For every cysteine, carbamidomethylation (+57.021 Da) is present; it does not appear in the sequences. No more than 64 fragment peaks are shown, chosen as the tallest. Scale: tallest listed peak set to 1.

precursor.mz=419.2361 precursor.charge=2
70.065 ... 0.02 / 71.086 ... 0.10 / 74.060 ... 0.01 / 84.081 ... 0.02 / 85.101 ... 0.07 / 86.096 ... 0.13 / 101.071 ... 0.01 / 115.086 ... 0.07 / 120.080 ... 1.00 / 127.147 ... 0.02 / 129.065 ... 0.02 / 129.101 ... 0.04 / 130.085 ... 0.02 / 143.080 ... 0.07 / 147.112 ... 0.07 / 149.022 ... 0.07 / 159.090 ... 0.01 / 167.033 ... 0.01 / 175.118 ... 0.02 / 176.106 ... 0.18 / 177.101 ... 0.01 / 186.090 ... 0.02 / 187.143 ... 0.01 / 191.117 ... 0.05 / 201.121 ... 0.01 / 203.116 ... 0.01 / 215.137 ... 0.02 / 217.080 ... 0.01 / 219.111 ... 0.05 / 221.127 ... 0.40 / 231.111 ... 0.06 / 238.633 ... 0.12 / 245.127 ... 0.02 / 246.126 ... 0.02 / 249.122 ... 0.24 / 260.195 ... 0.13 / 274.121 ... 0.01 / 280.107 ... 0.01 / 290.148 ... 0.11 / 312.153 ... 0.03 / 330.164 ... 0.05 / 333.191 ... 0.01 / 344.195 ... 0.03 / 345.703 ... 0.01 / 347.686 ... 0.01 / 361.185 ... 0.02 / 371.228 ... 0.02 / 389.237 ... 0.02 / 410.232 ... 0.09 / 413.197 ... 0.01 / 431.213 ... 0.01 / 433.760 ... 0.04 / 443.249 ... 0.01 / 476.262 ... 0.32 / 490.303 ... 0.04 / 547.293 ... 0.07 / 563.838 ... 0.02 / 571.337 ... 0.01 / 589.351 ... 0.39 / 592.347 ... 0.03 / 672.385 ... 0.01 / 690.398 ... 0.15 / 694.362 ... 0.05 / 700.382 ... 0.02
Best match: FTLSEIK
Match confidence: 98%
Alternatives: nothing close
Monoisotopic mass: 836.4644 Da | Precursor error: -8.0 ppm | Intensity explained: 63% | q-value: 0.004 | Source protein: Cyclin-dependent kinase 9 (CDK9, P50750) | Taxon: Homo sapiens | Precursor neutral mass: 836.458 Da | Order not shown by the fragments: L3-S4
Assignments:
mz,ion
74.060,T immonium
84.081,K-17 immonium
86.096,L/I immonium
120.080,F immonium
129.101,y1-18
130.085,y1-17
147.112,y1
187.143,int(TL-28)
201.121,int(LS)
215.137,int(TL)
217.080,int(SE)
221.127,a2
231.111,b2-18
249.122,b2
260.195,y2
312.153,int(LSE-18)
330.164,int(LSE)
344.195,b3-18
345.703,y6(2+)
371.228,y3-18
389.237,y3
410.232,precursor-18(2+)
431.213,int(TLSE)
443.249,int(LSEI)
571.337,y5-18
589.351,y5
672.385,y6-18
690.398,y6

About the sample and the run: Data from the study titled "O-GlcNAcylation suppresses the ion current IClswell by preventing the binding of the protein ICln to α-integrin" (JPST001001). Sample organism: Homo sapiens. The study asks how O-GlcNAcylation of the protein ICln controls the swelling-activated chloride current IClswell and regulatory volume decrease in a human renal cell line. ICln was immunoprecipitated and the gel band analysed by mass spectrometry to find O-GlcNAcylated residues. The deposit holds a single immunoprecipitate band and its identification result. Peptides were generated by digestion with trypsin. MS instrument: Q Exactive.